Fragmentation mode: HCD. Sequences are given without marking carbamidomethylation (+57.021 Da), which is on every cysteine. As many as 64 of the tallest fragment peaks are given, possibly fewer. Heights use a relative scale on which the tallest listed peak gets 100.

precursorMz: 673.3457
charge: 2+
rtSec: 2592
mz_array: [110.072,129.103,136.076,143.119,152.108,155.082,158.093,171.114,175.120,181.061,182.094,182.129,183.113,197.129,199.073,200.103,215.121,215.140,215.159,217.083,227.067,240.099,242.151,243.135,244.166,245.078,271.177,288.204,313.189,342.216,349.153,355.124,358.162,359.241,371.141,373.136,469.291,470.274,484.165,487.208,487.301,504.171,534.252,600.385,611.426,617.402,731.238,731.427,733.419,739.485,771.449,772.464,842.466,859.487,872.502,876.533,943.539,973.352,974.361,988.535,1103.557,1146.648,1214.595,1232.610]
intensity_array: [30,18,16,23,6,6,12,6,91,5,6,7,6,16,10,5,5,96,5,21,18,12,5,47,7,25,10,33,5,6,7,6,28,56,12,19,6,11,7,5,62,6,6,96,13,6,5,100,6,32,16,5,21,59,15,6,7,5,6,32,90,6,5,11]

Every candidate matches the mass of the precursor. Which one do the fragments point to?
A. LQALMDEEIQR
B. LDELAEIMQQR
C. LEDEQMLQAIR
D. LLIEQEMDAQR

The answer is C.

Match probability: 99%
Interpreted peaks: y1 175.120, y2 288.204, y3 359.241, y4 487.301, y5 600.385, y6 731.427, y7 859.487, y8 988.535, y9 1103.557, y10 1232.610, b2 243.135, b3 358.162, b4 487.208, y1-NH3 158.093, y2-NH3 271.177, y3-NH3 342.216, y4-H2O 469.291, y4-NH3 470.274, y7-NH3 842.466, y10-H2O 1214.595, a2 215.140, int QA 200.103, int ED-CO 217.083, int ED-H2O 227.067, int LQ 242.151, int ED 245.078, int LQA 313.189, int DEQ-H2O 355.124, int DEQ 373.136